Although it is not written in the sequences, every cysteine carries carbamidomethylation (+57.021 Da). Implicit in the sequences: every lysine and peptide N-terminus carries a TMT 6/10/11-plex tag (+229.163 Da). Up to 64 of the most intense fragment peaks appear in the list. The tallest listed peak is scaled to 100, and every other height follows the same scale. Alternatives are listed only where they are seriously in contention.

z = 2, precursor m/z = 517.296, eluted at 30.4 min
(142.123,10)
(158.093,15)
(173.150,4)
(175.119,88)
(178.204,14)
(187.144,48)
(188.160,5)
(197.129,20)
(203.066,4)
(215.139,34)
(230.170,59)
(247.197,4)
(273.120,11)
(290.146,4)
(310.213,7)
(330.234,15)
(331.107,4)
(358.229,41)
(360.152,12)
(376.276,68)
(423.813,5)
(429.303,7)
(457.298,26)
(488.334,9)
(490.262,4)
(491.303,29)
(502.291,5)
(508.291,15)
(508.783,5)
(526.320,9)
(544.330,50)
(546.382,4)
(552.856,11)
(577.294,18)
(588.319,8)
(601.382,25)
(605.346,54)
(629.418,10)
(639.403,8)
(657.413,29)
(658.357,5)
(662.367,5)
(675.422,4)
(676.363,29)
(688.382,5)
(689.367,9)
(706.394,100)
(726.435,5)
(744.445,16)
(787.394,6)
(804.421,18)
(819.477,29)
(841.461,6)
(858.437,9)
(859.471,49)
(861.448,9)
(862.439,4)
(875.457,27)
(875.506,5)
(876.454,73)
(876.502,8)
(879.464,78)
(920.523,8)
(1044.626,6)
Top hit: QVSLSDR
Estimated probability: 99%
Could also be: -
Mods: only the fixed ones | Elemental formula: C40[13C]4H77N12[15N]O15 | Calculated monoisotopic mass: 1032.5767 Da | Matched intensity: 41% | Protein: Cytochrome P450 2J5 (Cyp2j5, O54749) | Residues: 349-355 | Taxon: Mus musculus | Precursor neutral mass: 1032.577 Da
Peak assignments: {"y1-NH3": 158.093, "y1": 175.119, "cleaved tag": 230.170, "y2-NH3": 273.120, "y2": 290.146, "a1": 330.234, "b1": 358.229, "y3-NH3": 360.152, "a2": 429.303, "b2": 457.298, "y4": 490.262, "precursor-H2O++": 508.291, "precursor-NH3++": 508.783, "b3-H2O": 526.320, "b3": 544.330, "y5": 577.294, "a4": 629.418, "b4-H2O": 639.403, "b4": 657.413, "y6-H2O": 658.357, "y6": 676.363, "b5-H2O": 726.435, "b5": 744.445, "b6-H2O": 841.461, "b6": 859.471}

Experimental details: Source species: Mus musculus. Recorded for this sample: run type: fraction series; material: liver; genotype: Hlcs floxed; time: 24 h fasted; tmt mix: eGFP-injected control and iCre-injected Hlcs liver knockout; fraction: 20. The digestion used trypsin. These are HCD spectra acquired on Orbitrap Fusion Lumos.